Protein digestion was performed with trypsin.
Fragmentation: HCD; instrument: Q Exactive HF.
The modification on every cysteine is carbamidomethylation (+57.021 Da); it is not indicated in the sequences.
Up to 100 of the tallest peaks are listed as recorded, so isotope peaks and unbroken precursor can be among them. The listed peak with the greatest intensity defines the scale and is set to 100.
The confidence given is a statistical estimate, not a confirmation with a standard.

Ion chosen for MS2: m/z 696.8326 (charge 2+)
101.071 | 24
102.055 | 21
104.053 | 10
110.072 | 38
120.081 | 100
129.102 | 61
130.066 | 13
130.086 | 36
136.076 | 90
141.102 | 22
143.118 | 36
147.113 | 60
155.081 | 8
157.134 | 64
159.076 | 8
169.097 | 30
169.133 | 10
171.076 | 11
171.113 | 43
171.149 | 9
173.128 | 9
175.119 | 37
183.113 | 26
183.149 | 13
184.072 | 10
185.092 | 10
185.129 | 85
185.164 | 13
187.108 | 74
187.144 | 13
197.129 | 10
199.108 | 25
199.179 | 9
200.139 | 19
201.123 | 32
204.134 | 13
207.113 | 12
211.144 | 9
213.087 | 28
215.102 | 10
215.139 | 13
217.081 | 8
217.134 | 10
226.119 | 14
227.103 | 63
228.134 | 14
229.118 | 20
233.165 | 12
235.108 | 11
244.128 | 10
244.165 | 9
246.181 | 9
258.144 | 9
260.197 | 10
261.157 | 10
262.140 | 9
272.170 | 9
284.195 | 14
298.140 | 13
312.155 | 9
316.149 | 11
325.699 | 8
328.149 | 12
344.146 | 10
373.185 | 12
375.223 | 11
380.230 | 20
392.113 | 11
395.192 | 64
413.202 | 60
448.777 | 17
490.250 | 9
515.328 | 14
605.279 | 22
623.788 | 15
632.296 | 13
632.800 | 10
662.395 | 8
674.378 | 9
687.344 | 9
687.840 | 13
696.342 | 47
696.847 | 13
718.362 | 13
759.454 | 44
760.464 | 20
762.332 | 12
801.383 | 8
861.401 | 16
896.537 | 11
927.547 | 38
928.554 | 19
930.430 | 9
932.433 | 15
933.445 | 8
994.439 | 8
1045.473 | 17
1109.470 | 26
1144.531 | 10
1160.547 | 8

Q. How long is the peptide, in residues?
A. 12 residues in total.

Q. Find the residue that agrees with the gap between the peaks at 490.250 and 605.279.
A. They sit 115.029 apart, and that matches aspartate (D) (residue mass 115.027).

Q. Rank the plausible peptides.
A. LAVDEM(+15.99)IDDLDK
ID confidence: very strong
Alternatives: -

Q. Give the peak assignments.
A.
m/z 147.113: y(1)
m/z 262.140: y(2)
m/z 375.223: y(3)
m/z 490.250: y(4)
m/z 605.279: y(5)
m/z 718.362: y(6)
m/z 994.439: y(8)
m/z 1109.470: y(9)
m/z 185.129: b(2)
m/z 284.195: b(3)
m/z 129.102: y(1)-H2O
m/z 130.086: y(1)-NH3
m/z 244.128: y(2)-H2O
m/z 1045.473: y(9)-CH4SO
m/z 1144.531: y(10)-CH4SO
m/z 157.134: a(2)
m/z 102.055: immonium E
m/z 104.053: immonium M

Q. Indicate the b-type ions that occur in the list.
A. b2 and b3.

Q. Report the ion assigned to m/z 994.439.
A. That's y(8) at m/z 994.439, in other words the last 8 residues (EMIDDLDK), charge 1+.

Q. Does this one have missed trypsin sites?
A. The peptide contains none.

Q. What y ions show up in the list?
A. y1, y2, y3, y4, y5, y6, y8 and y9.